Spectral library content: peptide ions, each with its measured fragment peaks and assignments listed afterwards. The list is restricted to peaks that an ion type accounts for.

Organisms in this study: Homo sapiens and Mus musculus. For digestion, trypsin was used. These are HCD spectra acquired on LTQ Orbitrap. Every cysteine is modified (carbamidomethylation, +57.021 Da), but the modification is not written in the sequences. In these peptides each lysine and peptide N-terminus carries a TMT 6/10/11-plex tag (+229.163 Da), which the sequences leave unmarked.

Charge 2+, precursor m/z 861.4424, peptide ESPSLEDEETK
230.170 = 100 <cleaved tag>;
272.123 = 6 <internal-SPS>;
331.217 = 19 <a1>;
359.212 = 32 <b1>;
376.275 = 28 <y1>;
418.249 = 11 <a2>;
446.244 = 17 <b2>;
477.323 = 16 <y2>;
630.328 = 8 <b4>;
735.406 = 11 <y4>;
850.432 = 8 <y5>;
872.451 = 6 <b6>;
987.479 = 17 <b7>;
1245.561 = 6 <b9>;
1276.641 = 10 <y9>;
1363.674 = 6 <y10>
Certainty: confident, 99%